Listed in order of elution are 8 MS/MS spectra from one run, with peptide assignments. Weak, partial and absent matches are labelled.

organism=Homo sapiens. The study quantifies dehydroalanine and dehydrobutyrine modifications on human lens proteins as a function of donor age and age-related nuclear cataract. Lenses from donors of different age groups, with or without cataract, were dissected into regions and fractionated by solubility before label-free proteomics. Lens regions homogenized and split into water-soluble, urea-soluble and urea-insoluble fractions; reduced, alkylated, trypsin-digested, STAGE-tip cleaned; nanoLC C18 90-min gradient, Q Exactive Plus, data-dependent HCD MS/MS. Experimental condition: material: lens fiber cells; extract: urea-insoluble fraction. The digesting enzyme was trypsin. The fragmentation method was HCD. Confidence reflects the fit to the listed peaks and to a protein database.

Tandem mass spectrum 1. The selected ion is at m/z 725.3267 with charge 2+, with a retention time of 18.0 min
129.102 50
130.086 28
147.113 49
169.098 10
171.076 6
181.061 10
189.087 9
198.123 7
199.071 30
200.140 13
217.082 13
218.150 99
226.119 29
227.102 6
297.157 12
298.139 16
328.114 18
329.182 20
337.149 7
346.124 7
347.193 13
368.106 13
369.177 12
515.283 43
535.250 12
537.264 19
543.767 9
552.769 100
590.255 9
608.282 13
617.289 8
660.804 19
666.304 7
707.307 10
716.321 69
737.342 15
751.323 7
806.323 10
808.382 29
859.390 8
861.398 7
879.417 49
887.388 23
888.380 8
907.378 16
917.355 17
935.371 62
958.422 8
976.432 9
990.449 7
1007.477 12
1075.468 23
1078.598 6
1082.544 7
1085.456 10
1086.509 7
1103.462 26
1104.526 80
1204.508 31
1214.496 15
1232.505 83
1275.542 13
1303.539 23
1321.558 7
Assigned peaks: nothing assigned
Best hit: unidentified
Precursor neutral mass: 1448.639 Da

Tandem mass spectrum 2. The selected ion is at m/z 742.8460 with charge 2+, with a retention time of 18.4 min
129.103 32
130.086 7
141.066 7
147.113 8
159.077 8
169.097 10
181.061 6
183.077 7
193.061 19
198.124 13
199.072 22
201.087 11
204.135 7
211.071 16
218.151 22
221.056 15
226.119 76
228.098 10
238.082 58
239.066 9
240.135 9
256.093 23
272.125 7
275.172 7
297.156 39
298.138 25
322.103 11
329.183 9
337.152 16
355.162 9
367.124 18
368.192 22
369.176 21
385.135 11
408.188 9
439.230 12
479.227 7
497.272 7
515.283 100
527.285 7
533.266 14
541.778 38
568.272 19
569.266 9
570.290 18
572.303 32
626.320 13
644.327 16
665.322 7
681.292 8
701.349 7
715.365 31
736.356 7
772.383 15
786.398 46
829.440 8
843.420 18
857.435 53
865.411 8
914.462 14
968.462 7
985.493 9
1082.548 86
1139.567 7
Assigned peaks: y1-H2O+ (129.103), y1-NH3+ (130.086), y1+ (147.113), a1+ (159.077), int(PA) (169.097), int(AE-H2O) (183.077), int(PQ-CO) (198.124), int(AE) (201.087), y2+ (218.151), int(PQ) (226.119), b2-H2O+ (256.093), int(AAE) (272.125), int(PQA) (297.156), int(AEP) (298.138), y3-H2O+ (329.183), int(EPQ-H2O) (337.152), int(EPQ) (355.162), int(PQAA) (368.192), int(AAEP) (369.176), b3-H2O+ (385.135), int(PQAAA) (439.230), y5-H2O+ (497.272), y5+ (515.283), y11-NH3++ (533.266), y11++ (541.778), int(PQAAAE) (568.272), y6-H2O+ (626.320), y6+ (644.327), b6-H2O+ (681.292), y7+ (715.365), y8+ (786.398), y9+ (857.435), y10-NH3+ (968.462), y10+ (985.493), y11+ (1082.548)
Best hit: (cam)-ESEPQAAAEPAEAK, toss-up / ESE(cam)PQAAAEPAEAK, long shot / E(cam)SEPQAAAEPAEAK, long shot
These differ only in where the modification sits.
Precursor neutral mass: 1483.677 Da

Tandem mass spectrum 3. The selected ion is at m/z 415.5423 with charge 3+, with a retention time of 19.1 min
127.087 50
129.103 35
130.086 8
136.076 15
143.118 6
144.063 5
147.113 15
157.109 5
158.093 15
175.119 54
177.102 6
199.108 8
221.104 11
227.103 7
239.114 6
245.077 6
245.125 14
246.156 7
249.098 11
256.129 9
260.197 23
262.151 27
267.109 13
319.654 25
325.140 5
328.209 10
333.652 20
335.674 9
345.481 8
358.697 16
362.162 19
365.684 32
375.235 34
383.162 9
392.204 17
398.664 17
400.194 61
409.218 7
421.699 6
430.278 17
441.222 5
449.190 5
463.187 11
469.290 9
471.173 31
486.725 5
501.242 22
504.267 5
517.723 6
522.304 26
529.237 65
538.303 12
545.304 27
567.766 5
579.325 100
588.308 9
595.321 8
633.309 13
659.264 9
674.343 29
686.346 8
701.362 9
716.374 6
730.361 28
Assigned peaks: y1-H2O+ (157.109), y1-NH3+ (158.093), y1+ (175.119), int(EH-CO) (239.114), int(DE) (245.077), y2-NH3+ (245.125), int(EH-H2O) (249.098), y2+ (262.151), int(EH) (267.109), b5-NH3++ (325.140), b5++ (333.652), y6++ (358.697), b6++ (362.162), y3+ (375.235), b3+ (400.194), a4+ (501.242), y4+ (522.304), b4+ (529.237), y5+ (579.325)
Best hit: RQDEHGFISR, near certain
Modifications: none; Calculated monoisotopic mass: 1243.6058 Da; Precursor error: -0.6 ppm; Precursor neutral mass: 1243.605 Da; Residues the ladder does not order: R1-D3

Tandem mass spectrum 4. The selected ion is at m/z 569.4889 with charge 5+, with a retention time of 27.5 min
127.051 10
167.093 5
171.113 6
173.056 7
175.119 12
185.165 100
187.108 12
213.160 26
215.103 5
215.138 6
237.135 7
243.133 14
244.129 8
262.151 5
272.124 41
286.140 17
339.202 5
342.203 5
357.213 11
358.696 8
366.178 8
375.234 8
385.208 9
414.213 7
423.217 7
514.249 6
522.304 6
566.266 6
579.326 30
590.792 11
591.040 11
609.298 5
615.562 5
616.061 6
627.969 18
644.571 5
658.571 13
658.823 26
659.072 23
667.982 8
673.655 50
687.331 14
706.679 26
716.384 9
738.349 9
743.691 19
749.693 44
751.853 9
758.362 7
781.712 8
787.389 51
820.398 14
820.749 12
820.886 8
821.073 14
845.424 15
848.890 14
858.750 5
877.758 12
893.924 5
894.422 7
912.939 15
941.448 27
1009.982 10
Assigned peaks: int(LG) (171.113), int(GD) (173.056), y1+ (175.119), a2+ (185.165), int(DV-CO) (187.108), b2+ (213.160), int(DV) (215.103), int(IE-CO) (215.138), int(VH) (237.135), int(IE) (243.133), y2+ (262.151), int(GDV) (272.124), int(LGD) (286.140), int(VIE) (342.203), a4+ (357.213), y6++ (358.696), int(EVH) (366.178), y3+ (375.234), b4+ (385.208), y7-H2O++ (414.213), y7++ (423.217), y4+ (522.304), y13+++ (566.266), y5+ (579.326), y15+++ (627.969), y16+++ (673.655), y11++ (687.331), y17+++ (706.679), y6+ (716.384), y18+++ (749.693), y12++ (751.853), y19+++ (787.389), y7+ (845.424), y13++ (848.890), y21+++ (858.750), y22+++ (877.758), y14++ (912.939), y15++ (941.448), y16++ (1009.982)
Best hit: VLGDVIEVHGKH(cam)EERQDEHGFISR, likely
Precursor neutral mass: 2842.408 Da

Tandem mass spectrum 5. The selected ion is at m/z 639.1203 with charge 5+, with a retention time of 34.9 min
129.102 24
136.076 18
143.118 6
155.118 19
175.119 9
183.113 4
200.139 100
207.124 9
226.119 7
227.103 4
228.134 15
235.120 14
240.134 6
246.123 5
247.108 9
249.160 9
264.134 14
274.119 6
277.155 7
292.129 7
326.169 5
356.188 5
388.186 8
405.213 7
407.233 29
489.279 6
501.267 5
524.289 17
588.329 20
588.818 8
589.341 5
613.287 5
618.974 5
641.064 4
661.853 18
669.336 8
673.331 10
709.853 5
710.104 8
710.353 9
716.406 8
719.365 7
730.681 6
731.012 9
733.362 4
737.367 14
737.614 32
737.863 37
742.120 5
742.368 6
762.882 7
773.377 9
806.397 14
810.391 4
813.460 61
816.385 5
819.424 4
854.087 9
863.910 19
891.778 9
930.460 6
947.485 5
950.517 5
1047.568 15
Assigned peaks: immonium Y (136.076), y1+ (175.119), a2+ (200.139), int(PH-CO) (207.124), int(PQ) (226.119), b2+ (228.134), int(PH) (235.120), int(YL-CO) (249.160), int(QY-CO) (264.134), int(YL) (277.155), int(QY) (292.129), b3+ (356.188), int(LQY) (405.213), y7++ (407.233), y4+ (489.279), y9++ (524.289), y17+++ (618.974), y12++ (661.853), b11++ (669.336), y18+++ (673.331), y13-H2O++ (710.353), y6+ (716.406), y13++ (719.365), y20+++ (730.681), y20+++ 13C (731.012), y14++ (762.882), y21+++ (773.377), y15++ (806.397), y7+ (813.460), y22+++ (816.385), y23+++ (854.087), y16++ (863.910), y24+++ (891.778), y8+ (950.517), y9+ (1047.568)
Best hit: (cam)-GLQYLLEKGDYKDSSDFGAPHPQVQSVR, likely
Precursor neutral mass: 3190.565 Da

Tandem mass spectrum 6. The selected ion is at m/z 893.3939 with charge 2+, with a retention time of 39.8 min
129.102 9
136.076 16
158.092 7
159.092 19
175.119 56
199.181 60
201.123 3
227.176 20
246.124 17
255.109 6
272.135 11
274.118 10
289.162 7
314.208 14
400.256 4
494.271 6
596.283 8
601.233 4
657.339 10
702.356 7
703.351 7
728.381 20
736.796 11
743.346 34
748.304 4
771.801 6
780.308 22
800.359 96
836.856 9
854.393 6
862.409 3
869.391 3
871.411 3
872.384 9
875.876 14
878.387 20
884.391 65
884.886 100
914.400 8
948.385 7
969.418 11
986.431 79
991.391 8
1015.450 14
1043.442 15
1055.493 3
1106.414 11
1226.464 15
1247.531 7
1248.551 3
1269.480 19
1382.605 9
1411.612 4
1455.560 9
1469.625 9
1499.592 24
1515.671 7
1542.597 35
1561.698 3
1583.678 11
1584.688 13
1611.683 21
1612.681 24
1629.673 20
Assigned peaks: immonium Y (136.076), y1-NH3+ (158.092), immonium W (159.092), y1+ (175.119), a2+ (199.181), int(IS) (201.123), b2+ (227.176), int(SW-CO) (246.124), y2-NH3+ (272.135), int(SW) (274.118), y2+ (289.162), b3+ (314.208), y5+ (596.283), y11++ (736.796), y6+ (743.346), y12-NH3++ (771.801), y12++ (780.308), b6+ (800.359), y13++ (836.856), y7+ (872.384), prec-H2O++ (884.391), prec-NH3++ (884.886), b7+ (914.400), y8-NH3+ (969.418), y8+ (986.431), a8+ (1015.450), b8+ (1043.442), y9-NH3+ (1106.414), b10+ (1247.531), y10-NH3+ (1269.480), y11-NH3+ (1455.560), y12-NH3+ (1542.597), a13+ (1583.678), a13+ 13C (1584.688), b13+ (1611.683), b13+ 13C (1612.681)
Best hit: LISWYDNEFGYSNR with a sodium ion in place of a proton (+21.982 Da); the site is not settled, very likely
Precursor neutral mass: 1784.773 Da

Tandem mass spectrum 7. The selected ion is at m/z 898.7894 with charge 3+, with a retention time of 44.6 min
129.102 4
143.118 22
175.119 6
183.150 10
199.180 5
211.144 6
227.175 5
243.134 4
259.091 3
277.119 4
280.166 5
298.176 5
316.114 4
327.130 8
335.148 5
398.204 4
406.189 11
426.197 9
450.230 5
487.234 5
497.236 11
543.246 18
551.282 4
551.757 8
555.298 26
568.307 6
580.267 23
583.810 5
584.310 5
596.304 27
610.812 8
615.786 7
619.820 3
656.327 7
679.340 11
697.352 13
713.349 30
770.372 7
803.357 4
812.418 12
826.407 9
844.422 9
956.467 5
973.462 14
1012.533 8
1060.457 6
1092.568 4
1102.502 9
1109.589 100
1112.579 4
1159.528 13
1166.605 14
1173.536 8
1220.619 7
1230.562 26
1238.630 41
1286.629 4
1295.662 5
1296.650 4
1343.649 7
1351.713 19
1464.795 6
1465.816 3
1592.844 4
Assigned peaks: a1+ (143.118), y1+ (175.119), int(PL-CO) (183.150), int(LI-CO) (199.180), int(PL) (211.144), int(LI) (227.175), int(IE) (243.134), int(EE) (259.091), int(FE) (277.119), int(PLS-H2O) (280.166), int(PLS) (298.176), int(EEG) (316.114), int(PDN) (327.130), y2+ (335.148), y7-NH3++ (398.204), y3+ (406.189), int(PDNV) (426.197), y8++ (450.230), b4+ (497.236), y4+ (543.246), y10++ (555.298), a5+ (568.307), b5+ (596.304), y11-H2O++ (610.812), y11++ (619.820), y5+ (656.327), b6-H2O+ (679.340), b6+ (697.352), y6+ (713.349), y7+ (812.418), b7-H2O+ (826.407), b7+ (844.422), b8+ (973.462), y9+ (1012.533), y10-NH3+ (1092.568), b9+ (1102.502), y10+ (1109.589), b10+ (1159.528), y11-H2O+ (1220.619), b11+ (1230.562), y11+ (1238.630), b12+ (1343.649), y12+ (1351.713), y13+ (1464.795), y15+ (1592.844)
Best hit: (cam)-LPDNVTFEEGALIEPLSVGIHAC(cam)R, likely / LPD(cam)NVTFEEGALIEPLSVGIHAC(cam)R, long shot
These differ only in where the modification sits.
Precursor neutral mass: 2693.346 Da

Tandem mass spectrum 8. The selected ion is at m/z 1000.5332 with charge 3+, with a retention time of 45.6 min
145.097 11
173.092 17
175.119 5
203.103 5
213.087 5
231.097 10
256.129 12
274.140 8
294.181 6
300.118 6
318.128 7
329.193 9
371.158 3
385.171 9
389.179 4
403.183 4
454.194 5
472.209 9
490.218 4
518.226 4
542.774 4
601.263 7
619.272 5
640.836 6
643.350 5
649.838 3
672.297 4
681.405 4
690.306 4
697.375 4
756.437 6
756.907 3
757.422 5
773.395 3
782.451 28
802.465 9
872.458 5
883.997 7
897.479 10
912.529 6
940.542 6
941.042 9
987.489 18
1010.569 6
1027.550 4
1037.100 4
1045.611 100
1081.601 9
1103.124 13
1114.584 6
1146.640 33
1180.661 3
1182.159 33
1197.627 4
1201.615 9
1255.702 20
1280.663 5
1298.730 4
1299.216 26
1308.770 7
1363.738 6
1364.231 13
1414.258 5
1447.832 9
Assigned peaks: a2+ (145.097), b2+ (173.092), y1+ (175.119), int(TE-CO) (203.103), int(DP) (213.087), int(TE) (231.097), b3-H2O+ (256.129), b3+ (274.140), int(SDP) (300.118), int(TES) (318.128), int(ASDP) (371.158), b4-H2O+ (385.171), b4+ (403.183), b5-H2O+ (472.209), b5+ (490.218), b6-H2O+ (619.272), y6+ (681.405), b7-H2O+ (690.306), y7+ (782.451), y15++ (802.465), y16++ (883.997), y8+ (897.479), y17++ (940.542), y17++ 13C (941.042), y9+ (1010.569), y19-NH3++ (1037.100), y19++ (1045.611), y10+ (1081.601), y20++ (1103.124), y21++ (1146.640), y11+ (1180.661), y22++ (1182.159), y23++ (1255.702), y24++ (1299.216), y25++ (1363.738), y25++ 13C (1364.231), y26++ (1414.258), y14+ (1447.832)
Best hit: TATESFASDPILYRPVAVALDTKGPE(-h2o)IR, very likely
Modifications: dehydration on E26; Calculated monoisotopic mass: 2998.5764 Da; Precursor error: +0.5 ppm; Precursor neutral mass: 2998.578 Da; Residues the ladder does not order: T1-A2, P10-I11, P15-A17, K23-I27